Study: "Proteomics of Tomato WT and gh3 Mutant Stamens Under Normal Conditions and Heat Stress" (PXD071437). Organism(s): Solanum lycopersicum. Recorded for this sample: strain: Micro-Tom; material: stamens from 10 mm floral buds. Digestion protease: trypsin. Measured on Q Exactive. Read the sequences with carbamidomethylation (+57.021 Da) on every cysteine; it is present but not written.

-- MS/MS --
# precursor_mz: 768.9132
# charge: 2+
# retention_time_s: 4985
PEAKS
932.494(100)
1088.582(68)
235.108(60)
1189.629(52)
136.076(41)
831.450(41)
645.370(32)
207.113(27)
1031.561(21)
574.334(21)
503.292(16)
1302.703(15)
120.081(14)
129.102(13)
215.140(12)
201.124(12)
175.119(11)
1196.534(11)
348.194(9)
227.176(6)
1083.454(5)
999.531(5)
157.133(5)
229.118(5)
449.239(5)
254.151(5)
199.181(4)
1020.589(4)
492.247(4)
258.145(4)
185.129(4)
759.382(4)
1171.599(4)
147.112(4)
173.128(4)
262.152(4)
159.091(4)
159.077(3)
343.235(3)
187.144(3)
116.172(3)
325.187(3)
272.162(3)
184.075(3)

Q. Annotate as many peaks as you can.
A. 175.12 is y1; 262.15 is y2; 503.29 is y5; 574.33 is y6; 645.37 is y7; 831.45 is y8; 932.49 is y9; 1031.56 is y10; 1088.58 is y11; 1189.63 is y12; 1302.70 is y13; 235.11 is b2; 348.19 is b3; 449.24 is b4; 207.11 is a2; 157.13 is int. AL-CO; 159.08 is int. TG; 173.13 is int. VT-CO; 185.13 is int. AL; 187.14 is int. LT-CO; 201.12 is int. VT; 215.14 is int. LT; 254.15 is int. LTG-H2O; 258.15 is int. TGV; 272.16 is int. LTG; 136.08 is imm Y; 159.09 is imm W

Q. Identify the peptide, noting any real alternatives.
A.
#1 YALTGVTWAAGALSR	0.99

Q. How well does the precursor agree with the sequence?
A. Referenced to the computed m/z of 768.9121, the error is +1.4 ppm.